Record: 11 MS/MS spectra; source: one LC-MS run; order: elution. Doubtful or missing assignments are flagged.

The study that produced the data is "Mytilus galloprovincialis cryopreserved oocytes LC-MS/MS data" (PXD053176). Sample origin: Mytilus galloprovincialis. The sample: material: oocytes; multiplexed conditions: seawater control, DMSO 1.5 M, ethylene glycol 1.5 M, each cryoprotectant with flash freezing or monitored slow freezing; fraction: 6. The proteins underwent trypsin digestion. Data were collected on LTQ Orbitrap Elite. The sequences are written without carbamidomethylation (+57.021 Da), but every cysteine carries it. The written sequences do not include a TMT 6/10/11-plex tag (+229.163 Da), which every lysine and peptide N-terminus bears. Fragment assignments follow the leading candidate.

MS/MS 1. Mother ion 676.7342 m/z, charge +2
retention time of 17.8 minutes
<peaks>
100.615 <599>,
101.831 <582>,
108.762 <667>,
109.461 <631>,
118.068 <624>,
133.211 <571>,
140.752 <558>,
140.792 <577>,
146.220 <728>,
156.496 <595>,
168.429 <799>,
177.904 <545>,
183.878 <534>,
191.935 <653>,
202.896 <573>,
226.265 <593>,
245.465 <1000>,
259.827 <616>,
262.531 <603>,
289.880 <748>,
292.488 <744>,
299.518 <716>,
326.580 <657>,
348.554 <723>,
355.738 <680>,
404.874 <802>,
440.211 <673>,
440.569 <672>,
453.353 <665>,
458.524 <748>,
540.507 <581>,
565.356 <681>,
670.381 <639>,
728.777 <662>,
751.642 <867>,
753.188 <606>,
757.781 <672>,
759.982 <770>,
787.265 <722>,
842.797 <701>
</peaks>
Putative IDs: unknown

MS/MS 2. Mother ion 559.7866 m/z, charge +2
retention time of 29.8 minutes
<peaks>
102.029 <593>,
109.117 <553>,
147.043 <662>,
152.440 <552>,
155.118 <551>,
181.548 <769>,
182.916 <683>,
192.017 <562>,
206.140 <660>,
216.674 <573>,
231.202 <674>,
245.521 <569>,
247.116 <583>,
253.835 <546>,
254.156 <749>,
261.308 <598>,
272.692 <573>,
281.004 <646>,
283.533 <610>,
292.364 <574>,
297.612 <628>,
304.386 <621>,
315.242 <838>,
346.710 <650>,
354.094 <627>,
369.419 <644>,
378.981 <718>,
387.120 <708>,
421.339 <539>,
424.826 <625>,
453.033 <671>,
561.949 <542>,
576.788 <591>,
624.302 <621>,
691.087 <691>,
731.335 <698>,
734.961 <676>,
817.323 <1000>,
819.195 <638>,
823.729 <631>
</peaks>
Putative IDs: unassigned

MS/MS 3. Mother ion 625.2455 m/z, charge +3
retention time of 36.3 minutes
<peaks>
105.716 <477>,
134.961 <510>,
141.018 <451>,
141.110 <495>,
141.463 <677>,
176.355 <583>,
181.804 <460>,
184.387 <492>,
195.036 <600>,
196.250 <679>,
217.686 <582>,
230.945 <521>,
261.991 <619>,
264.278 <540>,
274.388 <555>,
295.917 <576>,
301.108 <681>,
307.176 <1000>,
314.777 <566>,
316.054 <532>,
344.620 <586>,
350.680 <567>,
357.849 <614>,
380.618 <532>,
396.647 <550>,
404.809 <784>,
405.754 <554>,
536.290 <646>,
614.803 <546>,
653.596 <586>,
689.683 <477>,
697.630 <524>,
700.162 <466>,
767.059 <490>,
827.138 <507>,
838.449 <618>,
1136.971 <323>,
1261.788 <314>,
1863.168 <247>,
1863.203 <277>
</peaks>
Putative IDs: no reliable match

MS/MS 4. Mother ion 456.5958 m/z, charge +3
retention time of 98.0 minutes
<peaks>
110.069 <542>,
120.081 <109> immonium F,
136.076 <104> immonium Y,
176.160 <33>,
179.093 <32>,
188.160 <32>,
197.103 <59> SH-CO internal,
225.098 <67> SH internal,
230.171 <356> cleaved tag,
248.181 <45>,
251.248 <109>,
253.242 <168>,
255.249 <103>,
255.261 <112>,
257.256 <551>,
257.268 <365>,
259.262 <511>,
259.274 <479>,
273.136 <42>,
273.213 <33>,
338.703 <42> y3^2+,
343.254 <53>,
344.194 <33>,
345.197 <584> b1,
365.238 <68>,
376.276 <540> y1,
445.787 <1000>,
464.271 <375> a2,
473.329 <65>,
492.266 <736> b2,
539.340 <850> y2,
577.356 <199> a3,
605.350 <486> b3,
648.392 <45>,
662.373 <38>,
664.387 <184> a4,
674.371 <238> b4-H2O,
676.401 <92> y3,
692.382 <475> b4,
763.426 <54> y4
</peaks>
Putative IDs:
  DFLSHYK | 95%
Calculated mass: 1366.7651 Da; Precursor mass error: +0.4 ppm; Intensity explained: 55%; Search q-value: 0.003

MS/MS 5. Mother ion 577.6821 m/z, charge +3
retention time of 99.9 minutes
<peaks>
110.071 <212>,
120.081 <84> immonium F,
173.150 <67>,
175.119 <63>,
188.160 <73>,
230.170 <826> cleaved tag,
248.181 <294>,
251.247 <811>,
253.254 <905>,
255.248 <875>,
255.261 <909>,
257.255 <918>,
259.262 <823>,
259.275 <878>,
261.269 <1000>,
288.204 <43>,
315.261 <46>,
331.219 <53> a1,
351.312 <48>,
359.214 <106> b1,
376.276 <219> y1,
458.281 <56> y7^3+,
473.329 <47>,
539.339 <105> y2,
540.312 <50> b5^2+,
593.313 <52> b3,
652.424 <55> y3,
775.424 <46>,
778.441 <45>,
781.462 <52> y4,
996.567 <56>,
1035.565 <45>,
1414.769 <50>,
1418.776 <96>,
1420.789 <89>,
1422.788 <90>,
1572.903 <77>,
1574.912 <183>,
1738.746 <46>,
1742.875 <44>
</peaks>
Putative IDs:
  ESFKEIYK | 90%
Calculated mass: 1730.0223 Da; Precursor mass error: +1.2 ppm; Intensity explained: 16%; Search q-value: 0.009

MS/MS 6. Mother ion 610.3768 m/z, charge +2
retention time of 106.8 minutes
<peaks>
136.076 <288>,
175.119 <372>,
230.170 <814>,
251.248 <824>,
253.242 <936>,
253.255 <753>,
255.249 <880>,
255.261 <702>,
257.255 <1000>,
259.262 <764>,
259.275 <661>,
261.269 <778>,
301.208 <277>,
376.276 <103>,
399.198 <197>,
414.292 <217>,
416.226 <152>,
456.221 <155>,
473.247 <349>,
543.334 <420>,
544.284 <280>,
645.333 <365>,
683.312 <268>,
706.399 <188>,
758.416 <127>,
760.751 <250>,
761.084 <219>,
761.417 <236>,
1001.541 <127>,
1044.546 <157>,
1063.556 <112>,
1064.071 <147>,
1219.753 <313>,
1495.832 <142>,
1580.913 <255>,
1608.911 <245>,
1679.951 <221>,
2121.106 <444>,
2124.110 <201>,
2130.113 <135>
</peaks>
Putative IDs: not identified

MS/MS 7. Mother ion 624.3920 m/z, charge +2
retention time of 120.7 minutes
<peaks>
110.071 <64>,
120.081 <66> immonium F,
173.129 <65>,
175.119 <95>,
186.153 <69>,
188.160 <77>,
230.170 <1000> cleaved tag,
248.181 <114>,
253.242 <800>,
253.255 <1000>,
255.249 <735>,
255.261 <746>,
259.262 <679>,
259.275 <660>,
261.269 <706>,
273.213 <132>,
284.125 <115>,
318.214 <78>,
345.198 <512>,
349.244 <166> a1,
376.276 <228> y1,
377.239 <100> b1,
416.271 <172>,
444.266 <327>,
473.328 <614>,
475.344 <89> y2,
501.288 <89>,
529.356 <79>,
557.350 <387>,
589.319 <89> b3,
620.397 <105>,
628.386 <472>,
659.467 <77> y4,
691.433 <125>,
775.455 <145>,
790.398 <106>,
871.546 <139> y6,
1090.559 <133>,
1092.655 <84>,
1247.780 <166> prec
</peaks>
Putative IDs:
  FPDAIVK | 50%

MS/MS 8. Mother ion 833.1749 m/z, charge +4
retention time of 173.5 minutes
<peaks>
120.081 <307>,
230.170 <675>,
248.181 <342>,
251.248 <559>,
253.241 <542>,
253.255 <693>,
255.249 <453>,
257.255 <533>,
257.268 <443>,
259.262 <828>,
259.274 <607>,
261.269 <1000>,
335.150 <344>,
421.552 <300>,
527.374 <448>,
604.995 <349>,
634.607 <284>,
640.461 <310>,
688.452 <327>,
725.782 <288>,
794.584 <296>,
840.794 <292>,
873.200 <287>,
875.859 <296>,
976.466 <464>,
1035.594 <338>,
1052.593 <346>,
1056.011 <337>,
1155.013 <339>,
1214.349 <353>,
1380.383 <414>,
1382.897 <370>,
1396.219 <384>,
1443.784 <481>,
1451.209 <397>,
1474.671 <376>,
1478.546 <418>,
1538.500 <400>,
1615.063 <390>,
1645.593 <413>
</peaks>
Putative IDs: no confident match

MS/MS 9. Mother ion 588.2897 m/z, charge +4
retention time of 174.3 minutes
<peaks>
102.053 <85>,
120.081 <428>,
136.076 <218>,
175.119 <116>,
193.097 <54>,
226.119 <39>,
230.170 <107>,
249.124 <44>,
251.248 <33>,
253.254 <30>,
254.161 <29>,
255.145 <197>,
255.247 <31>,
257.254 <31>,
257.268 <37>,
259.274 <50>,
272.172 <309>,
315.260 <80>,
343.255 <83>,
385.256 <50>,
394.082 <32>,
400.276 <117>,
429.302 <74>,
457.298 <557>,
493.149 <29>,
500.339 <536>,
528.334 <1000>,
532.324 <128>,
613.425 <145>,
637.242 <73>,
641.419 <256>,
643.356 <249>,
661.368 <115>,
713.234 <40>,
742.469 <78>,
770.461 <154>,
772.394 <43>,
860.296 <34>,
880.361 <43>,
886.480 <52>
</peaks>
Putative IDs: none found

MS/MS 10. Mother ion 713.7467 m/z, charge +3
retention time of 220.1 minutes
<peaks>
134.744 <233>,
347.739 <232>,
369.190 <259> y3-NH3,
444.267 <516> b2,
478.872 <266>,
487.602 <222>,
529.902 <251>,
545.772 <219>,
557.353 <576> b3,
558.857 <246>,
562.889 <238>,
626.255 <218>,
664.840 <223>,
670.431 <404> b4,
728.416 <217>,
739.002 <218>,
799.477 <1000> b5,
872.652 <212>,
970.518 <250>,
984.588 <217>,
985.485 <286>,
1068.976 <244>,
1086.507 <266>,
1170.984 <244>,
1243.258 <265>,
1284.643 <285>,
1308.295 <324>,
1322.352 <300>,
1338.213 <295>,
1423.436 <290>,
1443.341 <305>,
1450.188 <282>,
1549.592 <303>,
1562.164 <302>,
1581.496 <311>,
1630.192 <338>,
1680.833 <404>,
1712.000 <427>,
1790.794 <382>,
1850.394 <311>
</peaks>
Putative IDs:
  VDLLEILTNTALEVPNR | 60%

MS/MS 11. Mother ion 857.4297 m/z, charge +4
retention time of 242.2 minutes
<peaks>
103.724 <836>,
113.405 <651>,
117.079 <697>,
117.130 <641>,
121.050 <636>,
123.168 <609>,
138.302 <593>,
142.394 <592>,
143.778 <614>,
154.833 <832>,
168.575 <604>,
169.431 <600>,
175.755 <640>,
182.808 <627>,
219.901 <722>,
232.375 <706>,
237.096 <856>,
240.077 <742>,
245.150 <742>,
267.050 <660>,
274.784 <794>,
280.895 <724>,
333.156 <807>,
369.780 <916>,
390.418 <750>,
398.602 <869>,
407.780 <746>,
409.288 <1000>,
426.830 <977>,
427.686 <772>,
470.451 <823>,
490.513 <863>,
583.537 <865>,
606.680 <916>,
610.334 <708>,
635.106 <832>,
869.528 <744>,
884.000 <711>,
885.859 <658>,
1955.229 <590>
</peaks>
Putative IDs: no confident match